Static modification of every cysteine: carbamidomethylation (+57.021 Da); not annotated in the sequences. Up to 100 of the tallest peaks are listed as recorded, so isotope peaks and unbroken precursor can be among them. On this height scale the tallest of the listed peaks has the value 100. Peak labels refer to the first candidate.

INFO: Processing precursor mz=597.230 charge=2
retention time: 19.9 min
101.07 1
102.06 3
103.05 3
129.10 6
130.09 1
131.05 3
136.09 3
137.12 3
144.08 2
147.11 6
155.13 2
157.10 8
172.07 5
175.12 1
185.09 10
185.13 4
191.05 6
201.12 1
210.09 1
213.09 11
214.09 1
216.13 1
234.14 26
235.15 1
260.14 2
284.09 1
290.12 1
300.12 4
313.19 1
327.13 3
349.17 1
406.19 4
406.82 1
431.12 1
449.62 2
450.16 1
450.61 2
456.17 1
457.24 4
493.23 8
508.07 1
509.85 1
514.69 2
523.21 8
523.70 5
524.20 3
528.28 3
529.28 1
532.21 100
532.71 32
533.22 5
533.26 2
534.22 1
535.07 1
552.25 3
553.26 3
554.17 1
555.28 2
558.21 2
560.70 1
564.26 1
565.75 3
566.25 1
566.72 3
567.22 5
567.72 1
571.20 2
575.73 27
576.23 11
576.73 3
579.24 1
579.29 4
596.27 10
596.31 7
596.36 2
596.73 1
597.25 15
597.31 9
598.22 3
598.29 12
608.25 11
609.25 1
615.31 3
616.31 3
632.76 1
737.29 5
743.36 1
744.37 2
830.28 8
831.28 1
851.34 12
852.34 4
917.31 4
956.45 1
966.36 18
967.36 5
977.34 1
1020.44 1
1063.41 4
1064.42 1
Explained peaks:
y1 +K	147.11
y2 +S	234.14
y3 +D	349.17
y4 +G	406.19
y5 +S	493.23
y6 +D	608.25
y7 +E	737.29
y8 +N	851.34
y9 +D	966.36
y10 +P	1063.41
y10²⁺	532.21
b1 +(+43.01)-S	131.05
y1-H2O	129.10
y1-NH3	130.09
y2-H2O	216.13
y10-H2O²⁺	523.21
y10-NH3²⁺	523.70
b2-H2O	210.09
a1	103.05
internal PD-CO	185.09
internal PD	213.09
internal PDN	327.13
internal PDNE	456.17
internal PDNED	571.20
imm(E)	102.06
internal PD 13C	214.09
y2 13C	235.15
y10-NH3²⁺ 13C	524.20
y10²⁺ 13C	532.71
y10²⁺ 13C2	533.22
y6 13C	609.25
y8 13C	852.34
y9 13C	967.36
y10 13C	1064.42
Plausible peptides:
#1 (+43.01)-SPDNEDSGDSK: 99%
Modified residues: carbamylation on the N-terminus
Calculated mass: 1192.4480 Da
Taxon: Homo sapiens
Residues the ladder does not order: none

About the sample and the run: Biological source: Homo sapiens. Recorded for this sample: material: cells; strain: 143B.TK- and its rho0 derivative (mixed); method: SILAC labelling, Q Exactive; silac mix: rho0 cells versus parental 143B.TK- cells. Digested with trypsin. The method of fragmentation was HCD.